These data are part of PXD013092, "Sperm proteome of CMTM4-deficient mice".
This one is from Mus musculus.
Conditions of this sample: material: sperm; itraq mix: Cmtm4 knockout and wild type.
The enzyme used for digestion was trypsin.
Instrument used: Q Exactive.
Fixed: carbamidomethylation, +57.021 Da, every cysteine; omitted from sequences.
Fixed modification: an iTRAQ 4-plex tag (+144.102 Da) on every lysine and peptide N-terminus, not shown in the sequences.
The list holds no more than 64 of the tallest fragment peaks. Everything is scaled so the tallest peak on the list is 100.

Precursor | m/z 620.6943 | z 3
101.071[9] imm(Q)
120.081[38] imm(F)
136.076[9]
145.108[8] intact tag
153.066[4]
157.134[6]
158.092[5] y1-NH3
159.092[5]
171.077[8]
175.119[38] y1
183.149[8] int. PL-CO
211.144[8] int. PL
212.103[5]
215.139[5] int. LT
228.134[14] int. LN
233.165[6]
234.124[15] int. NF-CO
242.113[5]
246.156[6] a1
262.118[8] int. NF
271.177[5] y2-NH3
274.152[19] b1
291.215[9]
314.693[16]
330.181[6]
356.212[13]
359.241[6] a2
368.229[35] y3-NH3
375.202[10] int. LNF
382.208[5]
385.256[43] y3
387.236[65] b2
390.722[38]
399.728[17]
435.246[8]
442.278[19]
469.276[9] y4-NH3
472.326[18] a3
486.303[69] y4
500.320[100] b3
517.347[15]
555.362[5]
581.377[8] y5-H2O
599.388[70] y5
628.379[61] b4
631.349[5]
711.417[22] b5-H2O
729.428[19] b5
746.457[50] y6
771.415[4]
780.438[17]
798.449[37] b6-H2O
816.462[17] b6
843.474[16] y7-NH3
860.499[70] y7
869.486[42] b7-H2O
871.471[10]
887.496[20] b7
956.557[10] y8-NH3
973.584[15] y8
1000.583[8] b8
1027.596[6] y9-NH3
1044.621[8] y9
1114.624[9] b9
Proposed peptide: ELIQTSALNFLTPLR
Est. probability: 0.99
Mods: only the fixed ones; Chemical formula: C82[13C]3H142N21[15N]O24; Monoisotopic mass: 1859.0638 Da; Precursor mass error: -1.5 ppm; Explained intensity: 81%